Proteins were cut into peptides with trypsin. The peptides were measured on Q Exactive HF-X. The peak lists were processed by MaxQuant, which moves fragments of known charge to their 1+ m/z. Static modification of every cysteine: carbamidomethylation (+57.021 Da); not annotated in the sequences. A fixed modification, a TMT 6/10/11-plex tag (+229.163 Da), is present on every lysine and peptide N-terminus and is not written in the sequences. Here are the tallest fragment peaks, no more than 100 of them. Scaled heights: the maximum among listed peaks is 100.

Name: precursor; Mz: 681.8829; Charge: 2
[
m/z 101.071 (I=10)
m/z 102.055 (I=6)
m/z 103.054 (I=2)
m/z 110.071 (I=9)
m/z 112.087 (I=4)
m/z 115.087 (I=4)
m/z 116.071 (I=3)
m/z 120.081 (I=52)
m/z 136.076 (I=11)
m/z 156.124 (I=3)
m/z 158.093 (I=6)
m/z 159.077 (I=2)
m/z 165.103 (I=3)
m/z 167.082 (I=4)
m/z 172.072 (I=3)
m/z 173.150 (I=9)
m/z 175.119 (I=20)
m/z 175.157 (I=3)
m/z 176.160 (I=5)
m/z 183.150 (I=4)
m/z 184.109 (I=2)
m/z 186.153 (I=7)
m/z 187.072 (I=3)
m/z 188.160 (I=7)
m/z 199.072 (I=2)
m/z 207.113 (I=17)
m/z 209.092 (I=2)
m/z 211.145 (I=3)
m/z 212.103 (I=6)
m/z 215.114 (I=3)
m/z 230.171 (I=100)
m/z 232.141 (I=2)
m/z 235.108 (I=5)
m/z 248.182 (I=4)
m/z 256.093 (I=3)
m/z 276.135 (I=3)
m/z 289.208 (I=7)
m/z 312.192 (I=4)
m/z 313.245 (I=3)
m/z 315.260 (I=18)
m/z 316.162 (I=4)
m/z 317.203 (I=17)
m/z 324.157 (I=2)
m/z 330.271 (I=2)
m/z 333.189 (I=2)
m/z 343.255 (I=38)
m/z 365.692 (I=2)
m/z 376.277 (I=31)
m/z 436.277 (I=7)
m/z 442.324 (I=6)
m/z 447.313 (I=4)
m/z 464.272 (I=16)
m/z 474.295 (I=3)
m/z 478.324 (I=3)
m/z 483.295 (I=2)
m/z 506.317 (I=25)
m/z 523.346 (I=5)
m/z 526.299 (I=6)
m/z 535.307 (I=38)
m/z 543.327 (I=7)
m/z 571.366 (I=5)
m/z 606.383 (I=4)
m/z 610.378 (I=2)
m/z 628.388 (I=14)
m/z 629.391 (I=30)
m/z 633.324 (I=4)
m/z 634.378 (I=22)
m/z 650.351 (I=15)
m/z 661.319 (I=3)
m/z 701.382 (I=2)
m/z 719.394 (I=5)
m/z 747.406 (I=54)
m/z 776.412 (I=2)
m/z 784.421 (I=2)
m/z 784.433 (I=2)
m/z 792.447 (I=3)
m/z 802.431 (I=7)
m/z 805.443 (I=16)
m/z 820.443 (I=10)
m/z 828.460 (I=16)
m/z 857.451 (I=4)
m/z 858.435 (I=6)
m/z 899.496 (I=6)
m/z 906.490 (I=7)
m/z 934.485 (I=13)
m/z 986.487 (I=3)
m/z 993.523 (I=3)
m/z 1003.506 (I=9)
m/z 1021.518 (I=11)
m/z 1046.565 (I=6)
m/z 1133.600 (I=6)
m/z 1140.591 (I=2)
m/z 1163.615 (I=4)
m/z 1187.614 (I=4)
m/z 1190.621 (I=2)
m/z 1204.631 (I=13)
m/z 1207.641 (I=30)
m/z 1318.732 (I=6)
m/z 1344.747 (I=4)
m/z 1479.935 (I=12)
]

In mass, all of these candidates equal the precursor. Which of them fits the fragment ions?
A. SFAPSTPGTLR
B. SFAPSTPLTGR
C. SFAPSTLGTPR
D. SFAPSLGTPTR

B, peptide SFAPSTPLTGR. Matched b and y ions by option: 10 for A, 12 for B, 10 for C and 8 for D.

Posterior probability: 99%
What each peak is:
112.09 imm(R-NH3)
120.08 imm(F)
158.09 y1-NH3
175.12 y1
215.11 y2-NH3
230.17 tag ion
232.14 y2
289.21 a1
312.19 int. TPL
316.16 y3-NH3
317.20 b1
333.19 y3
436.28 a2
464.27 b2
526.30 y5-NH3
535.31 b3
543.33 y5
701.38 b5-H2O
719.39 b5
792.45 a6
802.43 b6-H2O
820.44 b6
828.46 y8
899.50 y9
1046.57 y10